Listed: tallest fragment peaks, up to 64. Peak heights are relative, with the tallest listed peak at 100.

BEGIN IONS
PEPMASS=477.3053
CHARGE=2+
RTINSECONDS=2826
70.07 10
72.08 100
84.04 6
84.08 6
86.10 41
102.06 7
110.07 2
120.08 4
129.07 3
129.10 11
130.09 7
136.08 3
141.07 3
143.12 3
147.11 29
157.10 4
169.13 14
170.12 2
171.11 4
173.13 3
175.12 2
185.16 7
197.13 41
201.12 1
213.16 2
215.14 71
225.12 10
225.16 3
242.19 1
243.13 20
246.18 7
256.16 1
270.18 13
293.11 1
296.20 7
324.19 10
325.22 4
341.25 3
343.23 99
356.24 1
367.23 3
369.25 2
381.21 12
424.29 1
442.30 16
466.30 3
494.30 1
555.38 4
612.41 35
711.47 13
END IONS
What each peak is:
- Imm-P, 70.07
- Imm-V, 72.08
- Imm-E-H2O, 84.04
- Imm-K-NH3, 84.08
- Imm-L/I, 86.10
- a1, 102.06
- y1-H2O, 129.10
- y1-NH3, 130.09
- internal-GL-CO, 143.12
- y1, 147.11
- internal-VG, 157.10
- internal-VP-CO, 169.13
- internal-GL, 171.11
- internal-LV-CO, 185.16
- internal-VP, 197.13
- internal-LV, 213.16
- a2, 215.14
- b2-H2O, 225.12
- b2, 243.13
- y2, 246.18
- internal-LVG, 270.18
- internal-VPV, 296.20
- b3-H2O, 324.19
- y3-H2O, 325.22
- y3, 343.23
- y7^2, 356.24
- internal-GLVP, 367.23
- internal-VGLV, 369.25
- b4-H2O, 381.21
- y4-H2O, 424.29
- y4, 442.30
- b5-H2O, 494.30
- y5, 555.38
- y6, 612.41
- y7, 711.47
Call: ELVGLVPVK
Confidence in the match: 99%
Modifications: none; Calculated mass: 952.5957 Da; Share of listed intensity explained: 94%; Bond coverage: 7 of 8; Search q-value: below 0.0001; Source protein: AAA+ ATPase domain-containing protein (PHATRDRAFT_42728, B7FPB9); Location: 226-234; Observed mass: 952.596 Da; Residues whose order the peaks leave open: E1-L2

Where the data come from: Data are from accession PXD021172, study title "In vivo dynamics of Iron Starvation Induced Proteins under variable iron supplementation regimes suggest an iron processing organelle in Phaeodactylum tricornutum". Material from Phaeodactylum tricornutum was analysed. Recorded for this sample: material: cells. The protease here was trypsin. Source instrument: Q Exactive Plus.